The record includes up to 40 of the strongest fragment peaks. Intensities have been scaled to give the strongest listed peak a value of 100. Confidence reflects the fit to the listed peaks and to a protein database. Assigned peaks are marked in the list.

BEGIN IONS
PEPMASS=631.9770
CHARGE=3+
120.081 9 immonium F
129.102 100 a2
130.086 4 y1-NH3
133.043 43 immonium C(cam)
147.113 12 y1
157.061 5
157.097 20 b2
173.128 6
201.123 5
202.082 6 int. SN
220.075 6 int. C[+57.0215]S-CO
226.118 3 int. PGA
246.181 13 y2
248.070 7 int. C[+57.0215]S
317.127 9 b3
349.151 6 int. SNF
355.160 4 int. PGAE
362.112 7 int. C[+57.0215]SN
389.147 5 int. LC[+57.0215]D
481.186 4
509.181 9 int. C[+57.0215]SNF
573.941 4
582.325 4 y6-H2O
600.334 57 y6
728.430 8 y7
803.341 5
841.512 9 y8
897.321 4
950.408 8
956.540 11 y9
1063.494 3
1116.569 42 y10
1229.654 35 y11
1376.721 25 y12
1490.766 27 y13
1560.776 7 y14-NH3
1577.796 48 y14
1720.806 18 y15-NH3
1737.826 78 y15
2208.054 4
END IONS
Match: GVC[+57.0215]SNFLC[+57.0215]DLKPGAEVK, probability 0.99
Precursor error: -1.7 ppm; Matched intensity: 93%; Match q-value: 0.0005

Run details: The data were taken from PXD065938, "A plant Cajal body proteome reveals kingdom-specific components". The sample was prepared from Nicotiana benthamiana. Protease for the digest: trypsin. Multiply charged fragments may be listed at their singly charged m/z, since the data were charge-deconvoluted.